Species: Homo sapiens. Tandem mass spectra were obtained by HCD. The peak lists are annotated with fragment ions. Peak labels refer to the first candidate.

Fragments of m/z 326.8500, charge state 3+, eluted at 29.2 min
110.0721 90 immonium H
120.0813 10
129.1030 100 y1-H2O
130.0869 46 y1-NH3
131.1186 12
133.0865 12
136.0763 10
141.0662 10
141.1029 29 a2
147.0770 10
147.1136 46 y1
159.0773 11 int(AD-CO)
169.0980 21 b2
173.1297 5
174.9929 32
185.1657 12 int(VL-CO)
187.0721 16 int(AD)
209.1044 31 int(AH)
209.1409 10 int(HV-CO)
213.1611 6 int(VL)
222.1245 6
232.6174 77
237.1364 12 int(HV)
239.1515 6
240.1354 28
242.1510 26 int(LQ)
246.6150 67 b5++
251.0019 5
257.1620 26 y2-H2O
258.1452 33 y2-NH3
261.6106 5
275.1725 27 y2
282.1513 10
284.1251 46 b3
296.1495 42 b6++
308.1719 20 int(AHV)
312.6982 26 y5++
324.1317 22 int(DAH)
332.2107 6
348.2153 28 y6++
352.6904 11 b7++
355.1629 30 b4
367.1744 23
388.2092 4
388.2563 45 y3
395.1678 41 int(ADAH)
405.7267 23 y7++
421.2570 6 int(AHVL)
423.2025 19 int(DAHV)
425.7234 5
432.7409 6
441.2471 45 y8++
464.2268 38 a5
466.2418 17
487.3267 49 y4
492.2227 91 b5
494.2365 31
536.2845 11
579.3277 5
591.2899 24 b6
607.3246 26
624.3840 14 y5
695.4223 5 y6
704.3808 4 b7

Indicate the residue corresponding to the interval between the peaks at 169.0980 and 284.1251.
The residue matching the gap of 115.0271 is aspartate (D), residue mass 115.0269.

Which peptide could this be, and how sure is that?
- PADAHVLQK: 0.90

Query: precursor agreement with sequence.
From the calculated m/z, 326.8504, an error of -1.3 ppm follows.